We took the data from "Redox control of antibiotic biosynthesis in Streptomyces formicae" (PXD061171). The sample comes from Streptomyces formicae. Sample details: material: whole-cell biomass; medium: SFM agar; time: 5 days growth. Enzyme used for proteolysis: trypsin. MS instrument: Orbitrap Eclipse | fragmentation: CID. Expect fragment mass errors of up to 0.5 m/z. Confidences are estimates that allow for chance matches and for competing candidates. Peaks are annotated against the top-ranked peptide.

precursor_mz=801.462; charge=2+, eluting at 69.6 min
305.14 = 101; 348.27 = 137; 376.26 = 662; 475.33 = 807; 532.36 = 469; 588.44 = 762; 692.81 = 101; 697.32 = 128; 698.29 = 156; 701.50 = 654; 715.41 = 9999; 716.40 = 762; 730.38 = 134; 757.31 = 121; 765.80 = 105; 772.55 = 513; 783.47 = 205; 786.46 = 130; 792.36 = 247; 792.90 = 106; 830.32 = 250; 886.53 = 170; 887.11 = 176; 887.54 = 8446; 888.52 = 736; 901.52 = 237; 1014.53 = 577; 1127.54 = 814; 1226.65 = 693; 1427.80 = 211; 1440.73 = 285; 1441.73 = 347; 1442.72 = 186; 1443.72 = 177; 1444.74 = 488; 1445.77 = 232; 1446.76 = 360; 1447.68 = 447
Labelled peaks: a1 at 348.27, b1 at 376.26, b2 at 475.33, b3 at 588.44, y6-H2O at 697.32, b4 at 701.50, y6 at 715.41, y6 13C at 716.40, b5 at 772.55, y7 at 830.32, b6 at 887.54, b6 13C at 888.52, y8 at 901.52, y9 at 1014.53, y10 at 1127.54, y11 at 1226.65, b11 at 1427.80
Putative peptide: [TMTpro]-AVILADPSINER
P(correct): 0.99
Modified residues: a TMTpro tag on the N-terminus
Molecular formula: C64[13C]7H121N17[15N]2O22
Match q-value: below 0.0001
Species: Streptomyces formicae
Neutral mass: 1600.909 Da